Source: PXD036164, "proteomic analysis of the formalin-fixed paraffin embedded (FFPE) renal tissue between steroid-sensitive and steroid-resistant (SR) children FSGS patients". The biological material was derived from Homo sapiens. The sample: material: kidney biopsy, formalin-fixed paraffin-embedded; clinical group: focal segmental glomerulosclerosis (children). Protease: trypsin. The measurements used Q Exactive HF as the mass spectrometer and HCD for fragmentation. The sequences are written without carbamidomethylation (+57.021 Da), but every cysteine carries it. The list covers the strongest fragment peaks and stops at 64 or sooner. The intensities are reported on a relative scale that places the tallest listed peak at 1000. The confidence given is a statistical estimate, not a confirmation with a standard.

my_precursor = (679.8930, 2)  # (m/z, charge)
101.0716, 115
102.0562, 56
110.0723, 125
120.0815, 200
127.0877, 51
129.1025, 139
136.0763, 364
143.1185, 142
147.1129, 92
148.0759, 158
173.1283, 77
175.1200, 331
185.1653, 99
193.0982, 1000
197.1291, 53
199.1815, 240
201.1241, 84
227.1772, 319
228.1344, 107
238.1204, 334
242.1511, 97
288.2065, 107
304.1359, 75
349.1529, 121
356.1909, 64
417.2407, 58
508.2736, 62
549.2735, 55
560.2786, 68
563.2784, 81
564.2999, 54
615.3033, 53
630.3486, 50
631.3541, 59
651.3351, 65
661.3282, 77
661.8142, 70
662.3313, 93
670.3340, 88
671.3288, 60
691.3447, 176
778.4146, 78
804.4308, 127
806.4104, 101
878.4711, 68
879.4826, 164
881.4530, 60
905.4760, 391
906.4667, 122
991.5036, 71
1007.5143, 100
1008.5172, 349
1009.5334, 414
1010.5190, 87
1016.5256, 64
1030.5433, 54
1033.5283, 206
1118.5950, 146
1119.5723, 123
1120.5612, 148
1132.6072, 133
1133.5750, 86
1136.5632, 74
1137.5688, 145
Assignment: LLVQTIQETTGR - 99%
Mass error: +11.0 ppm
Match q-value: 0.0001
Taxon: Homo sapiens
Observed mass: 1357.771 Da
Order not shown by the fragments: E8-G11
Peaks accounted for: 101.0716 [immonium Q], 102.0562 [immonium E], 175.1200 [y1], 199.1815 [a2], 227.1772 [b2], 508.2736 [y9-H2O(2+)], 563.2784 [y5], 691.3447 [y6], 804.4308 [y7], 905.4760 [y8], 1016.5256 [y9-NH3], 1033.5283 [y9], 1132.6072 [y10]